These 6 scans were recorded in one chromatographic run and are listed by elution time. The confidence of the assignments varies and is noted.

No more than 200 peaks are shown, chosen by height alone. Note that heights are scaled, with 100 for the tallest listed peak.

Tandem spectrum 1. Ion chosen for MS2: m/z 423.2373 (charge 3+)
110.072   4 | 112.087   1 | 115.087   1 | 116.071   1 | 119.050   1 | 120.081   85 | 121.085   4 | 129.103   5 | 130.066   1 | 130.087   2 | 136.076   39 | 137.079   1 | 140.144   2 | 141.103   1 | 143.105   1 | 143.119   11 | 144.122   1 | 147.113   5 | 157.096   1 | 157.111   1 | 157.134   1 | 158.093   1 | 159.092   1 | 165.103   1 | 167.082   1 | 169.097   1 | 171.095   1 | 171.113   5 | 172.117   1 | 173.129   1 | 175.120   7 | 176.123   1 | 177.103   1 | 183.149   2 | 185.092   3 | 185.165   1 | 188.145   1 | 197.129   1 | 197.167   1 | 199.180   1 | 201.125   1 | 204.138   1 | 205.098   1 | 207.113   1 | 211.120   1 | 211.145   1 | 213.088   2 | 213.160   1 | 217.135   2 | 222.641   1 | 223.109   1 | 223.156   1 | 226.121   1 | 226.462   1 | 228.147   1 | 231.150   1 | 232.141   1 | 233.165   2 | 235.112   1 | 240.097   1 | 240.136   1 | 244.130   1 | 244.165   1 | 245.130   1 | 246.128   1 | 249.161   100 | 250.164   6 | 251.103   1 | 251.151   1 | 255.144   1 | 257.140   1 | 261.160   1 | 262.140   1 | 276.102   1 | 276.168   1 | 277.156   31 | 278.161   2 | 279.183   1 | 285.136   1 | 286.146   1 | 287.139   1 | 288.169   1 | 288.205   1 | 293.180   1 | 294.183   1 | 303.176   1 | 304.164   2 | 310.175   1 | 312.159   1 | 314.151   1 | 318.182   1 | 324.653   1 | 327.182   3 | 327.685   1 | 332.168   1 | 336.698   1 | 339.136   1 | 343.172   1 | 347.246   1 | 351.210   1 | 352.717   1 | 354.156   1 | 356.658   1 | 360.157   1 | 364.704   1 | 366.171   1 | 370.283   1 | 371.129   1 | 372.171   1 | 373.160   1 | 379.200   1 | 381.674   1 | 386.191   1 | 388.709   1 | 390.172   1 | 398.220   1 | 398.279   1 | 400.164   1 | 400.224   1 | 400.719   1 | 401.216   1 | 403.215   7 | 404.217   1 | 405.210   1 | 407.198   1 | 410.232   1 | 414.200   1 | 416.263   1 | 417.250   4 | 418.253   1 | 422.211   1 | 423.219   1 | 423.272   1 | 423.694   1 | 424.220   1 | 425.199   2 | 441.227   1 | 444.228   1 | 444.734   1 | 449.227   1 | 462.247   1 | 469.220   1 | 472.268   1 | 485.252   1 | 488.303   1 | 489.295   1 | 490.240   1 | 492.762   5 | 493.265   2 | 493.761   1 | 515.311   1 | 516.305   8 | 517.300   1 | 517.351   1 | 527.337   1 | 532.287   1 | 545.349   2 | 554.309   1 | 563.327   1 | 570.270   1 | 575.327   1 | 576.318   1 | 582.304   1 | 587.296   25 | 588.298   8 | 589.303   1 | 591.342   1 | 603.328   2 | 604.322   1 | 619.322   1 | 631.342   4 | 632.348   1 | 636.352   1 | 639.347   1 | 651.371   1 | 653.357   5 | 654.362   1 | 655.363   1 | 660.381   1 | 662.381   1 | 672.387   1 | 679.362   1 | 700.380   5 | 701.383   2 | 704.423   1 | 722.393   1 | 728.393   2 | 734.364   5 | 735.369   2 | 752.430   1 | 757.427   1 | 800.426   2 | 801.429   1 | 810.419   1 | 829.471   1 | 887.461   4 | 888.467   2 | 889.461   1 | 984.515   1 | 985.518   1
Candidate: AVIPSFHLPMR
Probability: 0.99
Peak assignments: 110.072 H immonium, 112.087 R-NH3 immonium, 120.081 F immonium, 121.085 F immonium+i, 143.119 a2, 144.122 a2+i, 157.111 y1-H2O, 158.093 y1-NH3, 171.113 b2, 172.117 b2+i, 175.120 y1, 176.123 y1+i, 327.182 y5^2, 327.685 y5^2+i, 354.156 internal-SFH-H2O, 372.171 internal-SFH, 386.191 y3-NH3, 398.220 internal-FHL, 400.719 y6^2, 401.216 y6^2+i, 403.215 y3, 404.217 y3+i, 444.228 y7^2, 469.220 internal-PSFH, 485.252 internal-SFHL, 492.762 y8^2, 493.265 y8^2+i, 516.305 y4, 582.304 internal-PSFHL, 653.357 y5, 654.362 y5+i, 655.363 y5+2i, 679.362 internal-PSFHLP, 800.426 y6, 801.429 y6+i, 887.461 y7, 888.467 y7+i, 984.515 y8, 985.518 y8+i

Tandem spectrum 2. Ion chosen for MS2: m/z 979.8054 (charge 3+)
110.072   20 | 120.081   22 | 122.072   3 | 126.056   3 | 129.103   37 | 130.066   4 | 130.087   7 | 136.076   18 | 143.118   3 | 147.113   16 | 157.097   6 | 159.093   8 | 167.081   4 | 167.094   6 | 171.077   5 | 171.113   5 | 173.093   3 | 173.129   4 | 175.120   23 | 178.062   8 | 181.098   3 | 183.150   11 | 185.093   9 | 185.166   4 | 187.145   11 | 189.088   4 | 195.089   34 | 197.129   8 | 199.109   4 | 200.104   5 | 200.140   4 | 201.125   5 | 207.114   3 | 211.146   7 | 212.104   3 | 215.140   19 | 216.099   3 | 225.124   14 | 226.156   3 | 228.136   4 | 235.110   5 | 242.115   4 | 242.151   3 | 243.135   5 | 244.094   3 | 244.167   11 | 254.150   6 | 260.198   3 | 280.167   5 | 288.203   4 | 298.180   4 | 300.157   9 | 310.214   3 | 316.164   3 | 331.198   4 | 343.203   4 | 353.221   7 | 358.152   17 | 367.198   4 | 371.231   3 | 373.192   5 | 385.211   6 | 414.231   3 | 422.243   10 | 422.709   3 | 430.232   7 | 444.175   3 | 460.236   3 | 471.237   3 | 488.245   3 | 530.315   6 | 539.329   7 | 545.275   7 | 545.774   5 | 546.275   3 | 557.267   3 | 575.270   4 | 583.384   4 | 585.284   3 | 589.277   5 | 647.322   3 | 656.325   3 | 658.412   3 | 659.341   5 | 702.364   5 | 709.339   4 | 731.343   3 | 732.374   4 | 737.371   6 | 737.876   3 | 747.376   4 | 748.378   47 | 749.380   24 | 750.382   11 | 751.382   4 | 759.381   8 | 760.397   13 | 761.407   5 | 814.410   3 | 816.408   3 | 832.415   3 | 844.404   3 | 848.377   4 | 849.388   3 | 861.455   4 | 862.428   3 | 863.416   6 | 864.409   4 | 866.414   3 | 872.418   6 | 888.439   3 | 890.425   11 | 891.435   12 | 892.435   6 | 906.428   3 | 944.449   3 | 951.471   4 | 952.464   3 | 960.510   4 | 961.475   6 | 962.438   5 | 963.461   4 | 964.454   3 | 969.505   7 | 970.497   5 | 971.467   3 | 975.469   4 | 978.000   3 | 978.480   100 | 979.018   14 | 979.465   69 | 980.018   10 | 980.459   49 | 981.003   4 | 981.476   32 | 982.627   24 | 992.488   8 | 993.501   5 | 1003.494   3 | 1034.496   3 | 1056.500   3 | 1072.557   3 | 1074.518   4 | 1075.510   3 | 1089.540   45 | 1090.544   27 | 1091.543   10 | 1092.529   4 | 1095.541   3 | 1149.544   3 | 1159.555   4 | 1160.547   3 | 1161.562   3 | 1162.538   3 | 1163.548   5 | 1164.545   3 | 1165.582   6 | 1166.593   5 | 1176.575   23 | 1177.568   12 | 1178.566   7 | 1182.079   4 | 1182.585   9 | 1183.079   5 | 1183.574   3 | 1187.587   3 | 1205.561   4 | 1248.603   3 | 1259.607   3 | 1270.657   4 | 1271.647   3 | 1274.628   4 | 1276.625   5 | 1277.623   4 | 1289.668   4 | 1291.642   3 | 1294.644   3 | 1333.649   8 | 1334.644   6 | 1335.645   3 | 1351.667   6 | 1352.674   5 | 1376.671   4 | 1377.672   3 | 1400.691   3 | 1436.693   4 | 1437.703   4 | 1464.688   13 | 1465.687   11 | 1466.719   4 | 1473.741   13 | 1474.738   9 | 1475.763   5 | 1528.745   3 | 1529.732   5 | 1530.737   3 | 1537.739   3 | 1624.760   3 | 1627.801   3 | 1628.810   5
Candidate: STASDLPPHQEIGMPSLSPTMTEGNIAR
Probability: 0.99
Peak assignments: 110.072 H immonium, 171.077 b2-H2O, 175.120 y1, 189.088 b2, 242.115 b3-H2O, 280.167 internal-PSL-H2O, 298.180 internal-PSL, 300.157 internal-EIG, 385.211 internal-PSLS, 444.175 b5-H2O, 545.275 y10^2, 545.774 y10^2+i, 546.275 y10^2+2i, 557.267 b6-H2O, 575.270 b6, 589.277 internal-PPHQE, 702.364 internal-PPHQEI, 737.371 y14^2, 737.876 y14^2+i, 760.397 y7, 761.407 y7+i, 872.418 b17-H2O^2, 891.435 y8, 892.435 y8+i, 906.428 b9, 975.469 y9-NH3, 992.488 y9, 1034.496 b10, 1089.540 y10, 1090.544 y10+i, 1091.543 y10+2i, 1159.555 y11-NH3, 1163.548 b11, 1164.545 b11+i, 1176.575 y11, 1182.079 y22^2, 1182.585 y22^2+i, 1183.079 y22^2+2i, 1183.574 y22^2+3i, 1259.607 b12-NH3, 1276.625 b12, 1277.623 b12+i, 1289.668 y12, 1333.649 b13, 1334.644 b13+i, 1335.645 b13+2i, 1436.693 a14, 1437.703 a14+i, 1464.688 b14, 1465.687 b14+i, 1473.741 y14, 1474.738 y14+i

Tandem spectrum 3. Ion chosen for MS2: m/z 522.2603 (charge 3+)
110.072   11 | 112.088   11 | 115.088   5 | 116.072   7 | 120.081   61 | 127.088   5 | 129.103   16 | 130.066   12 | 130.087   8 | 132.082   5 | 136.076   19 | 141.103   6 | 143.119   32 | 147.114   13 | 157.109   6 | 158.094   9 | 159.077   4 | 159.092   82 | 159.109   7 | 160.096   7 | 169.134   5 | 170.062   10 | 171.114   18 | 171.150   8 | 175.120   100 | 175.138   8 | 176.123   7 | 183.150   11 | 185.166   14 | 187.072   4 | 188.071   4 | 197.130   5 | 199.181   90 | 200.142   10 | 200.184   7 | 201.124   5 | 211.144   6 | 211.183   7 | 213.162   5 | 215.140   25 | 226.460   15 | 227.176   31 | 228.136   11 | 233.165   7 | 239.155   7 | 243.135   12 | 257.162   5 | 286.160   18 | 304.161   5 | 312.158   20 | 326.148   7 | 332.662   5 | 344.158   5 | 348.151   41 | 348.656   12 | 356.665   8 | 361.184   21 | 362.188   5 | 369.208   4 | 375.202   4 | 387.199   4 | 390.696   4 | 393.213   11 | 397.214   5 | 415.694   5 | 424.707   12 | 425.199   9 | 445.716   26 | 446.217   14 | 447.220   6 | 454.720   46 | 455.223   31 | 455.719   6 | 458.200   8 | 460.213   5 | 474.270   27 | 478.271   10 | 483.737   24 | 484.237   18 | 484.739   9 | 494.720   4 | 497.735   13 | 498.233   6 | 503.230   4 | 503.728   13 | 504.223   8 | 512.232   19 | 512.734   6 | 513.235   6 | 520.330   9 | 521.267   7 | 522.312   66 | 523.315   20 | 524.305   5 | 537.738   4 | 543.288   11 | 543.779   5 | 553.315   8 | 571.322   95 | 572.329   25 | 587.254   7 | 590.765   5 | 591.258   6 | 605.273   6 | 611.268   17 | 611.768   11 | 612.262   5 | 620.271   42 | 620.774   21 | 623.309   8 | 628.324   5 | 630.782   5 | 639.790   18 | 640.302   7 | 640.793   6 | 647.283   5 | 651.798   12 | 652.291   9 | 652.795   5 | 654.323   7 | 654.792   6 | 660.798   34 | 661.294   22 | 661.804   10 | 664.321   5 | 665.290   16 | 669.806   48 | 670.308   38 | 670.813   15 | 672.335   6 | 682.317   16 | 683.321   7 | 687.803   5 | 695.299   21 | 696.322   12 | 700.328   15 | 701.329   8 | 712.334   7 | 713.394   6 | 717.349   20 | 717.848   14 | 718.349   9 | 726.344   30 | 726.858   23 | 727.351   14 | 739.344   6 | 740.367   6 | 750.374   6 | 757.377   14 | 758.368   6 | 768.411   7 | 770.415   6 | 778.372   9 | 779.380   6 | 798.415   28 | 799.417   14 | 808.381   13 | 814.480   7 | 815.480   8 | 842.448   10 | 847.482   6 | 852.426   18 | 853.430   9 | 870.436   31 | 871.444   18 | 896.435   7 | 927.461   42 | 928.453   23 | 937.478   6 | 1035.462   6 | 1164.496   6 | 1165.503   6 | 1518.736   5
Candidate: LLVSEDLWPLGER with a calcium ion in place of two protons (+37.947 Da) (unlocalised)
Probability: 0.90
Peak assignments: 112.088 R-NH3 immonium, 143.119 internal-LG-CO, 157.109 y1-H2O, 158.094 y1-NH3, 159.077 internal-GE-CO, 159.092 W immonium, 160.096 W immonium+i, 171.114 internal-LG, 175.120 y1, 176.123 y1+i, 183.150 internal-PL-CO, 185.166 internal-LV-CO, 187.072 internal-GE, 199.181 a2, 200.184 a2+i, 211.144 internal-PL, 213.162 internal-LV, 227.176 b2, 286.160 y5^2, 304.161 y2, 344.158 y3-NH3, 361.184 y3, 362.188 y3+i, 474.270 y4, 503.230 y8-H2O^2, 503.728 y8-NH3^2, 512.232 y8^2, 512.734 y8^2+i, 513.235 y8^2+2i, 524.305 b5-H2O, 553.315 y5-H2O, 571.322 y5, 572.329 y5+i, 611.268 y10-H2O^2, 611.768 y10-H2O^2+i, 620.271 y10^2, 620.774 y10^2+i, 660.798 y11-H2O^2, 661.294 y11-H2O^2+i, 669.806 y11^2, 670.308 y11^2+i, 670.813 y11^2+2i, 695.299 b6, 717.349 y12-H2O^2, 717.848 y12-H2O^2+i, 718.349 y12-H2O^2+2i, 726.344 y12^2, 740.367 y6-NH3, 808.381 b7

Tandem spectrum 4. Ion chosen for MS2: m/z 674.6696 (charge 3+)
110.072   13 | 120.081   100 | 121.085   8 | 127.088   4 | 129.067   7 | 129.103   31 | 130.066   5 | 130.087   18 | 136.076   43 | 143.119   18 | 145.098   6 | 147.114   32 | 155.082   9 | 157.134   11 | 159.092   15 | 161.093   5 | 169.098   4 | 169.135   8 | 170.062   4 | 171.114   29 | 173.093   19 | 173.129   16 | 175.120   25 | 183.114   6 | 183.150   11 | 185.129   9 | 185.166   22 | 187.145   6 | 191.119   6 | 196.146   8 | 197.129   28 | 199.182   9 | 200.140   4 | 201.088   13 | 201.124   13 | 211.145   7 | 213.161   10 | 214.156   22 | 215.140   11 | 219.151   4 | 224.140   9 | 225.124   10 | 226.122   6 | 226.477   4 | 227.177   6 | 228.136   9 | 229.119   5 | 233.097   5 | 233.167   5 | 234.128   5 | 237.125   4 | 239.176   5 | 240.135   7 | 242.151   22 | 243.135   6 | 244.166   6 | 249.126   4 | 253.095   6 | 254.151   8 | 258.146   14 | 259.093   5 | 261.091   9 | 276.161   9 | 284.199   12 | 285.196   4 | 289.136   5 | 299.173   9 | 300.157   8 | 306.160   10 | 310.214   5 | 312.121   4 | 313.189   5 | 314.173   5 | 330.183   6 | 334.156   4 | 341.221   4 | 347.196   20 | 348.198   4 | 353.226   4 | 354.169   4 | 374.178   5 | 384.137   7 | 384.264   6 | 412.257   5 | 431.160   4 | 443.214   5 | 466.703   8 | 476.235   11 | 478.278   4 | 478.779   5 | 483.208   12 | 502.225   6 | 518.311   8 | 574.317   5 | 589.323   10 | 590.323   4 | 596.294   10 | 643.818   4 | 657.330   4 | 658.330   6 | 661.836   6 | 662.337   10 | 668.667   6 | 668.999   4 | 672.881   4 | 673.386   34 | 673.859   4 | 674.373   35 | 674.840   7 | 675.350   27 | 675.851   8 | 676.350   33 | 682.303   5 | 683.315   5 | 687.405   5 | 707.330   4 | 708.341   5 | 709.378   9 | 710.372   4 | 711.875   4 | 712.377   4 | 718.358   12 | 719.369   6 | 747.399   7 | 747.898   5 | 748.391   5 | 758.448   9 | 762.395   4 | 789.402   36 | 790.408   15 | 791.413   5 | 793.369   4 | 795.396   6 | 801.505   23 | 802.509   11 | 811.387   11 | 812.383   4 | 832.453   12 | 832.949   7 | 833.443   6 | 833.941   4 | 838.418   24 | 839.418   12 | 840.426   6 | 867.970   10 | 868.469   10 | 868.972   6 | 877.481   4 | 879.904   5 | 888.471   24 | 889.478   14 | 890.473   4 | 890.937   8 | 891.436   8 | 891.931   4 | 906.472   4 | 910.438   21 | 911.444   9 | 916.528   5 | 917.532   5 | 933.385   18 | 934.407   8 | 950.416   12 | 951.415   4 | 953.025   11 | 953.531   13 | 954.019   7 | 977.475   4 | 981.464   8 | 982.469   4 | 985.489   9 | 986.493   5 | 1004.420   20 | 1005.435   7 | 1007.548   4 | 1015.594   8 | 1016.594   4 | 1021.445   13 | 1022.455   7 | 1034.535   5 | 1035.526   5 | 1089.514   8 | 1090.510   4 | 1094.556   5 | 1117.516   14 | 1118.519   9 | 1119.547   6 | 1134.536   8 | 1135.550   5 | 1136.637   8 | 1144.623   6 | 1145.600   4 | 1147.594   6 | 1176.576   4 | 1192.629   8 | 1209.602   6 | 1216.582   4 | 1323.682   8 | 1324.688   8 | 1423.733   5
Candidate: QLEEAEIDAIVAEIEAEK with a sodium ion in place of a proton (+21.982 Da); the site is not settled
Probability: 0.90
Peak assignments: 129.103 y1-H2O, 130.087 y1-NH3, 147.114 y1, 214.156 a2, 224.140 b2-H2O, 225.124 b2-NH3, 242.151 b2, 258.146 y2-H2O, 276.161 y2, 284.199 internal-AIV, 300.157 internal-VAE, 314.173 internal-AEI, 347.196 y3, 348.198 y3+i, 354.169 b3-NH3, 443.214 internal-LEEA, 476.235 y4, 483.208 b4-NH3, 589.323 y5, 590.323 y5+i, 596.294 y11-H2O^2, 661.836 y12^2, 662.337 y12^2+i, 668.667 precursor-H2O^3, 668.999 precursor-H2O^3+i, 682.303 b6-H2O, 718.358 y6, 789.402 y7, 790.408 y7+i, 791.413 y7+2i, 795.396 b7-H2O, 888.471 y8, 889.478 y8+i, 890.473 y8+2i, 890.937 y16^2, 891.436 y16^2+i, 891.931 y16^2+2i, 933.385 b8-NH3, 950.416 b8, 951.415 b8+i, 1004.420 b9-NH3, 1021.445 b9, 1022.455 b9+i, 1117.516 b10-NH3, 1118.519 b10-NH3+i, 1134.536 b10, 1209.602 y11, 1216.582 b11-NH3

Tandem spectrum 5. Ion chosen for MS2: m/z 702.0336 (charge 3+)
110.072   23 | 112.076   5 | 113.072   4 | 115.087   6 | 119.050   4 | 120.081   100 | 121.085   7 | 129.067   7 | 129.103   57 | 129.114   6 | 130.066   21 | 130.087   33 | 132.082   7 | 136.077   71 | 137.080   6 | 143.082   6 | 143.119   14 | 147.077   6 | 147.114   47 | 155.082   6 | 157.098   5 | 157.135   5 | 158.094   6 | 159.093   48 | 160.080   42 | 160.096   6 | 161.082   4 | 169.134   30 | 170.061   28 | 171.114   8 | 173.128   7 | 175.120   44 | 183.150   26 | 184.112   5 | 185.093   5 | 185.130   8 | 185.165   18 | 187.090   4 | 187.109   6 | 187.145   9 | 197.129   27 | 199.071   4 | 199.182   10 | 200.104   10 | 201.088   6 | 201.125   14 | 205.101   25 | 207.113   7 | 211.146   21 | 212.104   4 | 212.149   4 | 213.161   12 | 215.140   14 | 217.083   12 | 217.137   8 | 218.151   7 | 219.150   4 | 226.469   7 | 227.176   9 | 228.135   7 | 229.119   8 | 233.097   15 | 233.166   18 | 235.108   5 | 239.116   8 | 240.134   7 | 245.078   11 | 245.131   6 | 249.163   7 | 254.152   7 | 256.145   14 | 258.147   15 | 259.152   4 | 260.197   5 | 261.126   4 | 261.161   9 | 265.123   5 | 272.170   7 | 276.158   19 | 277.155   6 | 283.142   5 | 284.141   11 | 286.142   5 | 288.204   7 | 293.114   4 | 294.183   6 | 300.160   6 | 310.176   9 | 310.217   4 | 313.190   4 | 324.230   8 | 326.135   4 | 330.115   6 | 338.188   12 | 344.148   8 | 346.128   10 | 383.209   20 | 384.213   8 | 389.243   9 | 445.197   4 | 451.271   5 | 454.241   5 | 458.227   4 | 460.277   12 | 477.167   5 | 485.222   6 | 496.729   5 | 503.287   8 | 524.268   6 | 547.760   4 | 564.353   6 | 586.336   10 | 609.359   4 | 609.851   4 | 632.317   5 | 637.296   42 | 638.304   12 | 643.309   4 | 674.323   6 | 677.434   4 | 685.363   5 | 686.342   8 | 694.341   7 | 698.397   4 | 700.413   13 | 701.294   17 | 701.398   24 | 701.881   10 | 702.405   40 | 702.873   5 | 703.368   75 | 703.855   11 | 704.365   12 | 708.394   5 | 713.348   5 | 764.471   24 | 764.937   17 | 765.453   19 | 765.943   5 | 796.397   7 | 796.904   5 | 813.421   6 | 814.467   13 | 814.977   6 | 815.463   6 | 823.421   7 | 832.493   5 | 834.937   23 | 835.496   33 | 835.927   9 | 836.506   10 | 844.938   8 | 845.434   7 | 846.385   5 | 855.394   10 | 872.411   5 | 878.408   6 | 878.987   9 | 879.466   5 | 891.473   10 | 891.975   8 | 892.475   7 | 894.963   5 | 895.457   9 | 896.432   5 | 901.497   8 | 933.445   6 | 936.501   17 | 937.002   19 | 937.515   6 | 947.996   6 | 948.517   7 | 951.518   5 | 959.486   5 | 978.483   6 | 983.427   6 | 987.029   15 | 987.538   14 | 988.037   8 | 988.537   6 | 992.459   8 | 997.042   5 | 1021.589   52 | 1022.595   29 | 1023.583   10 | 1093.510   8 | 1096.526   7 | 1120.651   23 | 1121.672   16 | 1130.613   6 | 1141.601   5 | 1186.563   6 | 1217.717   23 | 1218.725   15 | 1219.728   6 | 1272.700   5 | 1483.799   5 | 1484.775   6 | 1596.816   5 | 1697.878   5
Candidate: not identified

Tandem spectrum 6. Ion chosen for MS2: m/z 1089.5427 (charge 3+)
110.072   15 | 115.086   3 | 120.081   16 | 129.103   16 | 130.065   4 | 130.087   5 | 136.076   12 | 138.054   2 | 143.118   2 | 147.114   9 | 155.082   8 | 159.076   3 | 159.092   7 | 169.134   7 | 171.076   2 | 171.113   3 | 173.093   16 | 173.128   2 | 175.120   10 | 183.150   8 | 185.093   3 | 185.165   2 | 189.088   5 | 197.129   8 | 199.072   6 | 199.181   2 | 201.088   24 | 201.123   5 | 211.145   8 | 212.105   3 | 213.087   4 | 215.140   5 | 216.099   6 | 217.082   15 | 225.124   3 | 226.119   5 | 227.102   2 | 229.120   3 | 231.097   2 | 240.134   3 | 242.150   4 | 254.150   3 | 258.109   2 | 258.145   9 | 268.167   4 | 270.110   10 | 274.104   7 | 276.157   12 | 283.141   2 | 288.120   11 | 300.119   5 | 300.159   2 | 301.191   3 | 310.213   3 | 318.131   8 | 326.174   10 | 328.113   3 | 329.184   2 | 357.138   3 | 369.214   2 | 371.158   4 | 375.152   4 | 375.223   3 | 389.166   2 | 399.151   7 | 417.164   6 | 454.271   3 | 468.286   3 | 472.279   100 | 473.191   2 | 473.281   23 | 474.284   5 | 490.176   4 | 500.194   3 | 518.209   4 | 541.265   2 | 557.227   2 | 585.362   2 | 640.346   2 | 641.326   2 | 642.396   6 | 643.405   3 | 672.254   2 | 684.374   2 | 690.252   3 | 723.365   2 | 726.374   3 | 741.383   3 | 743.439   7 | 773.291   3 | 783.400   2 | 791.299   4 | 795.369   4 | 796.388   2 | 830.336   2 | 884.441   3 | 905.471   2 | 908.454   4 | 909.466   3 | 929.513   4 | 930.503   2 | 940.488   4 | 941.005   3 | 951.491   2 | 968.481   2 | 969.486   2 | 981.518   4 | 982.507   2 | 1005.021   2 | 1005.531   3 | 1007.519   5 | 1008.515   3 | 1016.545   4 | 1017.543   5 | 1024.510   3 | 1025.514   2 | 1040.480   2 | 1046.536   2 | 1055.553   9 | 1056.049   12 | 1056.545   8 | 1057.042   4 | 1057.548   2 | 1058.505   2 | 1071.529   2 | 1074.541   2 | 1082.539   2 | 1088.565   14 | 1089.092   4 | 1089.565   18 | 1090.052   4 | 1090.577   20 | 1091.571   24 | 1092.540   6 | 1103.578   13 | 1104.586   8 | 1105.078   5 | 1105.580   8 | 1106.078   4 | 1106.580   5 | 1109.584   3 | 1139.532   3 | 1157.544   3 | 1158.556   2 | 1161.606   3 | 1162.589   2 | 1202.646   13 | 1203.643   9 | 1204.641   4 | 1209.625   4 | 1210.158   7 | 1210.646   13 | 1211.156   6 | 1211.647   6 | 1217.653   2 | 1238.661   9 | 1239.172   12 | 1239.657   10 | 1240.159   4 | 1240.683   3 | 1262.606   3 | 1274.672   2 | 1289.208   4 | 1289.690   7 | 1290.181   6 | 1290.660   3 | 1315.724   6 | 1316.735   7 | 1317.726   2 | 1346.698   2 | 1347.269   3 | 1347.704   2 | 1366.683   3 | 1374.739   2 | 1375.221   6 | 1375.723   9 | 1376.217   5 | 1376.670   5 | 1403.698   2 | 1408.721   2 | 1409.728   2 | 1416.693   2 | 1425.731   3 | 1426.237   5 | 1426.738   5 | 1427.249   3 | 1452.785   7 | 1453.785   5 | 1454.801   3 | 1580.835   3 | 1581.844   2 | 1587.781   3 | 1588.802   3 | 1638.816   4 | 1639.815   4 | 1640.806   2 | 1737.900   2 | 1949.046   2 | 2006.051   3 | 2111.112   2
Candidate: AESETGDTGPLVTEADIQHIVSSWTGIPVEK
Probability: 0.75
Peak assignments: 110.072 H immonium, 129.103 y1-H2O, 130.087 y1-NH3, 143.118 internal-GI-CO, 147.114 y1, 155.082 internal-GP, 159.076 internal-TG, 159.092 W immonium, 169.134 internal-PV-CO, 171.113 internal-GI, 173.093 a2, 173.128 internal-VT-CO, 183.150 internal-PL-CO, 189.088 internal-ES-CO, 197.129 internal-PV, 199.072 internal-ES-H2O, 201.088 b2, 201.123 internal-VT, 211.145 internal-PL, 213.087 internal-ET-H2O, 217.082 internal-ES, 229.120 internal-DI, 231.097 internal-ET, 242.150 internal-IQ, 258.145 y2-H2O, 268.167 internal-GPL, 270.110 b3-H2O, 274.104 internal-TGD, 276.157 y2, 288.120 b3, 300.119 internal-SET-H2O, 300.159 internal-ADI, 310.213 internal-PLV, 318.131 internal-SET, 326.174 internal-PVE, 369.214 internal-TGPL, 371.158 internal-DTGP, 375.152 internal-SETG, 375.223 y3, 389.166 a4, 399.151 b4-H2O, 417.164 b4, 454.271 y4-H2O, 472.279 y4, 473.281 y4+i, 474.284 y4+2i, 500.194 b5-H2O, 518.209 b5, 557.227 b6-H2O, 585.362 y5, 642.396 y6, 643.405 y6+i, 672.254 b7-H2O, 690.252 b7, 743.439 y7, 773.291 b8-H2O, 791.299 b8, 929.513 y8, 940.488 y17^2, 1005.021 y18^2, 1005.531 y18^2+i, 1016.545 y9, 1017.543 y9+i, 1046.536 y19-H2O^2, 1055.553 y19^2, 1056.049 y19^2+i, 1056.545 y19^2+2i, 1057.042 y19^2+3i, 1082.539 b21^2, 1103.578 y10, 1104.586 y10+i, 1105.580 y10+2i, 1106.580 y10+3i, 1139.532 b12-H2O, 1157.544 b12, 1158.556 b12+i, 1161.606 y21^2, 1202.646 y11, 1203.643 y11+i, 1204.641 y11+2i, 1210.158 y22^2, 1238.661 y23^2, 1239.172 y23^2+i, 1262.606 b24^2, 1289.208 y24^2, 1315.724 y12, 1316.735 y12+i, 1346.698 y25^2, 1366.683 y26-NH3^2, 1375.221 y26^2, 1375.723 y26^2+i, 1376.217 y26^2+2i, 1425.731 y27^2, 1426.237 y27^2+i, 1426.738 y27^2+2i, 1427.249 y27^2+3i, 1452.785 y13, 1453.785 y13+i, 1580.835 y14, 1581.844 y14+i

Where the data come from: The peptides result from digestion with trypsin. The data were collected using HCD fragmentation.